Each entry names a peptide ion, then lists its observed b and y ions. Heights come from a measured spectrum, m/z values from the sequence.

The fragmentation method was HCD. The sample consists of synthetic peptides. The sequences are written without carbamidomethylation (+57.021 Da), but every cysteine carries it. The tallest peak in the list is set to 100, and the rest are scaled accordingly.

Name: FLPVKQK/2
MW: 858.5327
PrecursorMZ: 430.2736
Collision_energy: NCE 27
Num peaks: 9
147.113 12 y1
261.160 20 b2
275.171 3 y2
300.197 74 y5^2
356.739 5 y6^2
403.266 5 y3
502.335 3 y4
599.388 100 y5
712.472 2 y6

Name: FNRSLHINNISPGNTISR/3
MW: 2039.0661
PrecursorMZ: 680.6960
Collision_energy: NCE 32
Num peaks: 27
175.119 9 y1
262.119 5 b2
262.151 3 y2
372.704 14 y7^2
378.201 47 b6^2
416.220 6 y8^2
418.220 2 b3
434.743 14 b7^2
491.764 30 b8^2
505.252 3 b4
548.786 84 b9^2
590.326 7 y5
605.328 23 b10^2
618.336 11 b5
647.347 12 y6
648.844 18 b11^2
744.400 93 y7
755.395 40 b6
831.432 100 y8
833.426 12 b15^2
868.479 14 b7
944.516 16 y9
982.522 2 b8
1058.559 14 y10
1096.565 6 b9
1172.602 16 y11
1296.681 3 b11

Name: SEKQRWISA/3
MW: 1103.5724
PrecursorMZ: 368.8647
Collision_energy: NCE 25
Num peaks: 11
173.092 4 b3^2
177.087 100 y2
217.082 58 b2
315.172 20 b5^2
408.212 75 b6^2
444.756 17 y7^2
464.754 91 b7^2
508.270 63 b8^2
509.277 11 y8^2
629.337 16 b5
815.416 17 b6

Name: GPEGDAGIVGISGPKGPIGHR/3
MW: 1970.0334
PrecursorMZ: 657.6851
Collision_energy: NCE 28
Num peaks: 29
155.081 39 b2
175.119 6 y1
284.124 33 b3
341.146 6 b4
369.199 1 y3
431.256 2 y8^2
456.173 16 b5
459.767 3 y9^2
503.283 6 y10^2
527.210 10 b6
559.825 1 y11^2
579.336 3 y5
584.231 2 b7
588.336 25 y12^2
636.358 6 y6
637.870 40 y13^2
694.412 15 y14^2
697.315 4 b8
722.923 73 y15^2
758.441 61 y16^2
796.384 2 b9
815.955 33 y17^2
844.466 100 y18^2
861.505 3 y8
908.987 50 y19^2
918.527 5 y9
1005.559 7 y10
1175.664 5 y12
1274.733 2 y13

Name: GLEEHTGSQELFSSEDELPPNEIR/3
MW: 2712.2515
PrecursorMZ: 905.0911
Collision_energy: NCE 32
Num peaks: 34
171.113 1 b2
175.119 6 y1
288.203 9 y2
300.155 1 b3
314.674 5 y5^2
363.201 29 y6^2
417.246 2 y3
429.198 1 b4
470.212 1 b9^2
531.289 2 y4
534.733 3 b10^2
566.257 2 b5
591.275 2 b11^2
628.341 18 y5
664.810 2 b12^2
667.305 3 b6
724.326 3 b7
725.394 100 y6
811.358 2 b8
838.478 10 y7
939.417 5 b9
967.521 6 y8
1068.459 15 b10
1082.548 10 y9
1181.543 13 b11
1211.590 4 y10
1298.622 4 y11
1328.612 7 b12
1328.622 7 y23^2
1385.654 6 y12
1415.644 1 b13
1532.723 2 y13
1875.788 1 b17
1988.872 1 b18

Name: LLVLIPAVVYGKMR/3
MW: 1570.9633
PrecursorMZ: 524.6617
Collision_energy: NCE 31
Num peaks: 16
175.119 3 y1
227.175 35 b2
326.244 16 b3
426.742 4 y7^2
439.328 2 b4
491.276 5 y4
510.787 100 y9^2
567.329 19 y10^2
623.871 6 y11^2
654.339 12 y5
673.405 8 y12^2
753.408 11 y6
852.476 6 y7
923.513 4 y8
1020.566 44 y9
1133.650 2 y10

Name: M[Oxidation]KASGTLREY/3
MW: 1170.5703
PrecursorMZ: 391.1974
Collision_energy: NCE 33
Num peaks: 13
182.081 30 y1
276.138 11 b2
347.175 6 b3
353.184 3 b7^2
434.207 4 b4
467.225 93 y3
491.228 8 b5
580.309 100 y4
592.276 4 b6
681.357 15 y5
738.378 5 y6
825.410 3 y7
896.447 2 y8

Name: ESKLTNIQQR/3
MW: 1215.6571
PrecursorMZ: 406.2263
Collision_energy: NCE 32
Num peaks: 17
152.092 1 y2^2
175.119 39 y1
217.082 1 b2
272.664 3 y4^2
303.178 52 y2
345.177 2 b3
431.236 100 y3
458.261 4 b4
500.799 1 y8^2
544.315 23 y9^2
544.320 23 y4
559.309 3 b5
658.363 5 y5
673.352 6 b6
759.411 4 y6
786.436 1 b7
872.495 3 y7